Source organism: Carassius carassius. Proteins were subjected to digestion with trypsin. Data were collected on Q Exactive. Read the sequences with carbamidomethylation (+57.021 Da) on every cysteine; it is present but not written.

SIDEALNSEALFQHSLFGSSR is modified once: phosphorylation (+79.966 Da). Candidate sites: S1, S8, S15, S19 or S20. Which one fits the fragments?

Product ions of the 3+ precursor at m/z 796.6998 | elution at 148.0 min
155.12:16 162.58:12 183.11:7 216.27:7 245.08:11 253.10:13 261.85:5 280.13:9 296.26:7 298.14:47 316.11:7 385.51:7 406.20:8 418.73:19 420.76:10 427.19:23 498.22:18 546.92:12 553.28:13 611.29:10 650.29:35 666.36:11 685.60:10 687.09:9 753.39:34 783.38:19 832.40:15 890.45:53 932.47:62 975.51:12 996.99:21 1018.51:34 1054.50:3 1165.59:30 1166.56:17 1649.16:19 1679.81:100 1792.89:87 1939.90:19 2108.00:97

The position is S1, as in S[+79.9663]IDEALNSEALFQHSLFGSSR. Compatible with y15 at 1679.81, y16 at 1792.89 and y19 at 2108.00: S1. Not compatible: S8. y15 at 1679.81, y16 at 1792.89 and y19 at 2108.00 will fit S1 but will not fit S15. Agreement with y15 at 1679.81, y16 at 1792.89 and y19 at 2108.00 is found for S1 but not for S19.

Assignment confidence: 0.99
Peak annotations:
- y4, 406.20
- y5, 553.28
- y6, 666.36
- y7, 753.39
- y8, 890.45
- y9, 1018.51
- y10, 1165.59
- y14^2, 783.38
- y15, 1679.81
- y16, 1792.89
- y17^2, 932.47
- y18^2, 996.99
- y19, 2108.00
- y19^2, 1054.50
- b2-98, 183.11
- b3-98, 298.14
- b4-98, 427.19
- b5-98, 498.22
- b6-98, 611.29
- a2, 253.10
- int. DE, 245.08
- int. DEA, 316.11